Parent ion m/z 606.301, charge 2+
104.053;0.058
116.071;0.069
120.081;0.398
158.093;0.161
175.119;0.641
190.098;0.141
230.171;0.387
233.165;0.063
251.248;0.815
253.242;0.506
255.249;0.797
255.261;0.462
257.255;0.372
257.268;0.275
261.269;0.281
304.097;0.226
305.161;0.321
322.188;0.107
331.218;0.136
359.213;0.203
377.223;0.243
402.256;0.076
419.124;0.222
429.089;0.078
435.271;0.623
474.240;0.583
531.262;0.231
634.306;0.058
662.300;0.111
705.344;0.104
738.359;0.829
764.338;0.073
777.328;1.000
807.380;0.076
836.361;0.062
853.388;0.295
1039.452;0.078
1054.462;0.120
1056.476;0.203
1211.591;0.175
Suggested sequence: (tmt)-EN(deam)GMDIFR
Estimated confidence: confident, 99%
Calculated monoisotopic mass: 1210.5855 Da
Share of listed intensity explained: 59%
Cleavages seen: 7 of 7
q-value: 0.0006
Observed mass: 1210.587 Da
Peaks accounted for: 777.328 = b5; 738.359 = y6; 175.119 = y1; 435.271 = y3; 474.240 = b2; 120.081 = imm. F; 230.171 = tag ion; 305.161 = y2-NH3; 853.388 = y7; 531.262 = b3; 304.097 = int N(deam)GM; 419.124 = int N(deam)GMD; 359.213 = b1; 1211.591 = p; 158.093 = y1-NH3; 331.218 = a1; 662.300 = b4; 322.188 = y2; 836.361 = y7-NH3; 634.306 = a4; 104.053 = imm. M

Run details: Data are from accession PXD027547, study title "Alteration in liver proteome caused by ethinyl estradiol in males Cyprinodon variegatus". Species sampled: Cyprinodon variegatus. Conditions of this sample: run type: fraction series; material: liver; sex: male; TMT mix: 5 ethinyl estradiol 100 ng/L pools and 5 solvent control (DMSO) pools; time: 7 days exposure. Proteins were proteolysed with trypsin. Recorded on LTQ Orbitrap Elite.